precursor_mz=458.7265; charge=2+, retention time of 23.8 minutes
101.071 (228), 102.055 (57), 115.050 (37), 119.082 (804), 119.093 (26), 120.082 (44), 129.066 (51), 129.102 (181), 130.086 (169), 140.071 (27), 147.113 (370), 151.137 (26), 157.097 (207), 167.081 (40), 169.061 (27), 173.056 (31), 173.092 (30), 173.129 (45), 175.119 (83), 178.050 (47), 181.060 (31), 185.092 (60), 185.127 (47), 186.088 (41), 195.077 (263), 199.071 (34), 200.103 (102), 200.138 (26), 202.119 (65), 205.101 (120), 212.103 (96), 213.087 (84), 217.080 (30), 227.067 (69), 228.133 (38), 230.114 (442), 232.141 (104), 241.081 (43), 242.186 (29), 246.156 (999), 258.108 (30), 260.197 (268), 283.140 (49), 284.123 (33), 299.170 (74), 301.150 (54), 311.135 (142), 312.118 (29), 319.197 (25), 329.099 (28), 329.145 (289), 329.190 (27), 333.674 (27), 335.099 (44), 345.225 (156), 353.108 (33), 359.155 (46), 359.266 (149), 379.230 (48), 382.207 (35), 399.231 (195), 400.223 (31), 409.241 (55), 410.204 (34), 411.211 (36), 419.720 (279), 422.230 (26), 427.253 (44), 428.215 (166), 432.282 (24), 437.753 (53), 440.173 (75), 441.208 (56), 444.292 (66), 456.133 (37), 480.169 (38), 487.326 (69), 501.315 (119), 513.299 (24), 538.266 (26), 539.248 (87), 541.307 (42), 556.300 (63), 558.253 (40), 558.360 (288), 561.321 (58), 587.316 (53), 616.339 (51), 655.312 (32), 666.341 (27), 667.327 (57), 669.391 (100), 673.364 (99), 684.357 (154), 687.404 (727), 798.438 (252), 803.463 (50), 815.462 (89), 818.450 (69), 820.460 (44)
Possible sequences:
  TMQEIER[+10.0083] 70%
Observed mass: 915.438 Da
Explained peaks: 185.127 is y1; 427.253 is y3; 556.300 is y4; 684.357 is y5; 409.241 is y3-H2O; 666.341 is y5-H2O; 667.327 is y5-NH3; 333.674 is y5-H2O++; 205.101 is a2; 101.071 is Imm-Q; 102.055 is Imm-E

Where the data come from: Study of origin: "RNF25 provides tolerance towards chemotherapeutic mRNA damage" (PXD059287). Organism(s): Homo sapiens. Conditions of this sample: strain: HAP1; material: cells; dose: 5 µM; time: 4 hours; extract: diGly (ubiquitin remnant) peptide enrichment. Proteins were subjected to digestion with trypsin. The spectra come from Q Exactive Plus, and fragmentation was by HCD.